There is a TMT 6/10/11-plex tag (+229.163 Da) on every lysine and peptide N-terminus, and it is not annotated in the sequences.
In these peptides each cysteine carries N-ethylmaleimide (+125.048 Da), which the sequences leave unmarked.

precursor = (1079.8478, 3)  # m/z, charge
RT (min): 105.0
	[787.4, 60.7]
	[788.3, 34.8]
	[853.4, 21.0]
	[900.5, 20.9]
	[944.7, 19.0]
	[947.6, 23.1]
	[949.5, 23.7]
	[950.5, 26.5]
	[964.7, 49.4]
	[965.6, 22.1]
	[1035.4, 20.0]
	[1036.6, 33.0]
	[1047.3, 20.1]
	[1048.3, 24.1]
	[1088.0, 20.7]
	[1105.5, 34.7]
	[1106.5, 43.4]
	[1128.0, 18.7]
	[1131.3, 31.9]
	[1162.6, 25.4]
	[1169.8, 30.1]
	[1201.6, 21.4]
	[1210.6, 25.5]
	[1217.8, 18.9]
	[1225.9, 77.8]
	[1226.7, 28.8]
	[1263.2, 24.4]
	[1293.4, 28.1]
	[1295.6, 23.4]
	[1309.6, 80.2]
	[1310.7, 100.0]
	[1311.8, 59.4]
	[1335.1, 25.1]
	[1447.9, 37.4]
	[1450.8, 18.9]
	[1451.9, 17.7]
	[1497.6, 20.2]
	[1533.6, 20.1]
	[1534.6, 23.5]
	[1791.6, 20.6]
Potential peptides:
1) LCCYDNVQDAWHPLAQLPPEAMSR selected as M+1, probability 0.40
2) LCCYDN(+0.98)VQDAWHPLAQLPPEAMSR, probability 0.15
3) LCCYDNVQ(+0.98)DAWHPLAQLPPEAMSR, probability 0.15
4) LCCYDNVQDAWHPLAQ(+0.98)LPPEAMSR, probability 0.05
Measured neutral mass: 3236.522 Da (M+1 peak)
Ion assignments under the best match:
mz,ion
787.4,y7
900.5,y8
1309.6,y12
1447.9,y23^2
1533.6,b9
964.7,b12^2
1105.5,b15^2
1225.9,b17^2
1210.6,y21-H2O^2
788.3,y7 iso1
1534.6,b9 iso1

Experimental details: Biological source: Mus musculus. For digestion, trypsin was used. Acquired on LTQ Orbitrap Velos with CID. Fragment masses are of low resolution, good to about 0.5 m/z.